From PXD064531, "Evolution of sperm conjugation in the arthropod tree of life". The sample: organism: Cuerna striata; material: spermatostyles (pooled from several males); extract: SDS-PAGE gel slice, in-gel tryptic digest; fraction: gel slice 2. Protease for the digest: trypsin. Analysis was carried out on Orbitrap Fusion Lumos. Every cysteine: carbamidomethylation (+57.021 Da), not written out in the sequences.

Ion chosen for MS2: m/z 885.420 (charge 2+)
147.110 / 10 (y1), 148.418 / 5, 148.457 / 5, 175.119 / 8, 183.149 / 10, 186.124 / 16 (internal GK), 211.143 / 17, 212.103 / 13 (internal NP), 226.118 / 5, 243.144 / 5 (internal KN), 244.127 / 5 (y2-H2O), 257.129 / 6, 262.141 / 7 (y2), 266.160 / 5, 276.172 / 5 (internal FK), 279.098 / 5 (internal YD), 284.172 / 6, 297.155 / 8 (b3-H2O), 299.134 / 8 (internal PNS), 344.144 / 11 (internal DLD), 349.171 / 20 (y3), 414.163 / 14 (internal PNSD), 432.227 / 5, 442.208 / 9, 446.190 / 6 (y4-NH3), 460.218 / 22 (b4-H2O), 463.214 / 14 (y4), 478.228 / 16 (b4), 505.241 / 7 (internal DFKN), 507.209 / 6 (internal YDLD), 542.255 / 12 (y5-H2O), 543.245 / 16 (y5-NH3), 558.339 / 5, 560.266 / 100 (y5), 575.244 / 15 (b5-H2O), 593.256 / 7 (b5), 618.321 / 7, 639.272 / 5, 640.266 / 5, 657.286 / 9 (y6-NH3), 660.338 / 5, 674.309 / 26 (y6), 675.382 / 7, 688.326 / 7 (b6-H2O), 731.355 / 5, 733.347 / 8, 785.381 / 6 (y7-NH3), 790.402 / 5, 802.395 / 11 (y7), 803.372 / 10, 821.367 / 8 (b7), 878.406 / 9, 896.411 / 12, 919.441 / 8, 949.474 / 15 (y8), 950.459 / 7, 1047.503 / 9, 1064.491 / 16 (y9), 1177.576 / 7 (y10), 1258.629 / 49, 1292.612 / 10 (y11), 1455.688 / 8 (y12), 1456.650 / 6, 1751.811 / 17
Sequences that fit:
  EGKYDLDFKNPNSDK: confident, 99%
Matched intensity: 64%; Protein: Enolase (g.32430, A0A1B6FWI2); Position in protein: 161-175; Precursor neutral mass: 1768.825 Da